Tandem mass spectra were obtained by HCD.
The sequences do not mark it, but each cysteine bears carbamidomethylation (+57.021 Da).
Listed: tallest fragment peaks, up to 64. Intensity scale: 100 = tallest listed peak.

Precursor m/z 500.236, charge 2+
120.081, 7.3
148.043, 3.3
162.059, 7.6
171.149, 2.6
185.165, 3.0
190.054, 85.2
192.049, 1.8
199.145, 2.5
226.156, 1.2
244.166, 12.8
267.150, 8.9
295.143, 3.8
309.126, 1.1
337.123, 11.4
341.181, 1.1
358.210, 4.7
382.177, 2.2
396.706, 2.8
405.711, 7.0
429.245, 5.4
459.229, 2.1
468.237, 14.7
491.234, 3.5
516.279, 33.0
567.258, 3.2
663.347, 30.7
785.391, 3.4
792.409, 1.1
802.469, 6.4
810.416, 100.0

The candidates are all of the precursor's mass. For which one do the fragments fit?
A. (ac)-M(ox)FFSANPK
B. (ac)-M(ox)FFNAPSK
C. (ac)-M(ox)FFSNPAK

Choice A ((ac)-M(ox)FFSANPK). Totals of matched b and y ions: 9 for A, 6 for B and 7 for C.

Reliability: 0.99
Labelled peaks:
y2	244.166
y3	358.210
y4	429.245
y5	516.279
y6	663.347
y7	810.416
y7²⁺	405.711
b1	190.054
b2	337.123
y2-H2O	226.156
y3-NH3	341.181
y7-H2O	792.409
y7-H2O²⁺	396.706
a1	162.059
a2	309.126
precursor-CH4SO²⁺	468.237
precursor-H2O²⁺	491.234
int. FF-CO	267.150
int. FF	295.143
int. FFS	382.177
F immonium	120.081